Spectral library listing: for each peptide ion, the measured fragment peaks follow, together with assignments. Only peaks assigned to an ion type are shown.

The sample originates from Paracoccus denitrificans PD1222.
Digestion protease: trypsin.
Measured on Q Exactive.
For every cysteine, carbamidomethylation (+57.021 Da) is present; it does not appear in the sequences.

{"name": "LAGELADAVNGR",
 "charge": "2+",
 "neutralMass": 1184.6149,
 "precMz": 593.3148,
 "peakList": [[86.097, 80, "imm L/I"], [102.056, 6, "imm E"], [112.087, 14, "imm R-NH3"], [157.108, 6, "y1-H2O"], [157.134, 29, "a2"], [158.093, 23, "y1-NH3"], [175.119, 100, "y1"], [185.129, 27, "b2"], [232.141, 14, "y2"], [242.150, 17, "b3"], [258.109, 11, "AGE internal"], [300.154, 11, "GEL internal"], [343.199, 8, "a4"], [346.183, 8, "y3"], [371.194, 12, "b4"], [445.252, 5, "y4"], [516.289, 20, "y5"], [631.316, 18, "y6"], [702.354, 28, "y7"], [815.435, 17, "y8"], [1001.506, 16, "y10"], [1072.534, 7, "y11"]]}
Confidence: 99%

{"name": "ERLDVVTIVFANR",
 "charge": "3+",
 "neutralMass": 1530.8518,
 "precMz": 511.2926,
 "peakList": [[120.081, 100, "imm F"], [175.119, 44, "y1"], [187.145, 12, "TI-CO internal"], [215.139, 8, "TI internal"], [219.114, 7, "FA internal"], [289.162, 7, "y2"], [360.197, 10, "y3"], [507.270, 56, "y4"], [514.260, 14, "b4"], [606.342, 47, "y5"], [613.329, 28, "b5"], [712.393, 13, "b6"], [719.421, 10, "y6"], [795.432, 28, "b7-H2O"], [813.449, 8, "b7"], [926.528, 8, "b8"]]}
Confidence: 99%

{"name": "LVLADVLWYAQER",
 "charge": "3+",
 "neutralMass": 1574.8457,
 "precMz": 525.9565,
 "peakList": [[136.076, 51, "imm Y"], [157.134, 12, "LA-CO internal"], [159.092, 100, "imm W"], [175.119, 33, "y1"], [185.129, 5, "LA internal"], [185.165, 67, "a2"], [200.102, 3, "AQ internal"], [213.160, 38, "b2"], [258.109, 3, "QE internal"], [286.140, 5, "ADV internal"], [287.138, 3, "y2-NH3"], [300.154, 29, "LAD internal"], [326.245, 10, "b3"], [328.187, 5, "DVL internal"], [399.225, 22, "VLAD internal"], [415.197, 3, "y3-NH3"], [432.220, 19, "y3"], [503.258, 66, "y4"], [512.312, 22, "b5"], [611.380, 12, "b6"], [666.322, 76, "y5"], [852.399, 50, "y6"]]}
Confidence: 99%

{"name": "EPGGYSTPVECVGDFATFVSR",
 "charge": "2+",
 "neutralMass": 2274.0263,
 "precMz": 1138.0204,
 "peakList": [[169.134, 5, "PV-CO internal"], [175.119, 5, "y1"], [197.129, 4, "PV internal"], [199.108, 4, "a2"], [209.092, 6, "b2-H2O"], [212.103, 2, "PGG internal"], [233.092, 2, "YS-H2O internal"], [251.103, 2, "YS internal"], [262.151, 17, "y2"], [266.114, 3, "b3-H2O"], [278.113, 4, "GGY internal"], [323.135, 50, "b4-H2O"], [326.172, 5, "PVE internal"], [341.146, 2, "b4"], [361.220, 9, "y3"], [365.146, 2, "GGYS internal"], [375.166, 6, "PGGY internal"], [462.199, 2, "PGGYS internal"], [476.216, 5, "a5"], [486.199, 48, "b5-H2O"], [504.208, 6, "b5"], [508.289, 10, "y4"], [573.230, 9, "b6-H2O"], [585.270, 3, "PVECV internal"], [591.241, 2, "b6"], [609.335, 9, "y5"], [674.279, 9, "b7-H2O"], [680.373, 9, "y6"], [692.287, 5, "b7"], [792.379, 9, "y14(2+)"], [827.441, 22, "y7"], [842.906, 2, "y15(2+)"], [942.472, 5, "y8"], [999.488, 32, "y9"], [1098.555, 11, "y10"], [1258.590, 20, "y11"], [1369.624, 4, "y12-H2O"], [1387.633, 24, "y12"], [1486.697, 4, "y13"], [1565.751, 5, "y14-H2O"], [1583.754, 100, "y14"], [1684.798, 15, "y15"], [1771.836, 17, "y16"]]}
Confidence: 99%